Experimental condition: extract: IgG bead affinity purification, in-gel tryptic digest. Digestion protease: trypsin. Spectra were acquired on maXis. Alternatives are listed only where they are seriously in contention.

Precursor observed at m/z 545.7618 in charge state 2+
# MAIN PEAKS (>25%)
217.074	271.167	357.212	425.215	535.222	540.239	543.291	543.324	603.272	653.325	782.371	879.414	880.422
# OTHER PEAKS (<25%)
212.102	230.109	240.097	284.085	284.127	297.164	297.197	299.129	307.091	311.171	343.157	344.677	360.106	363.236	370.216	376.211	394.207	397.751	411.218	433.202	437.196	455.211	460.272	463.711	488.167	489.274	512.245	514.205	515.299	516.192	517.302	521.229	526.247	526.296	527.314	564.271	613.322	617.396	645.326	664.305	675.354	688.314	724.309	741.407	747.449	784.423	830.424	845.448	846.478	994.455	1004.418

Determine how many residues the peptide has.
The peptide has 9 residues.

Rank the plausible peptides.
PNPEIDSYR, probability 99%

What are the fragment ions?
{"425.215": "y3", "782.371": "y6", "653.325": "y5", "879.414": "y7", "540.239": "y4", "455.211": "int(PEID)", "212.102": "b2"}

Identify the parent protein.
SEC1 family transport protein SLY1 (SLY1, Q9SL48), residues 527 to 535 (shared; other genes: 2).

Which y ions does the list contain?
y3, y4, y5, y6 and y7.

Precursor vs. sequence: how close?
Calc. m/z 545.7618, error 0.0 ppm.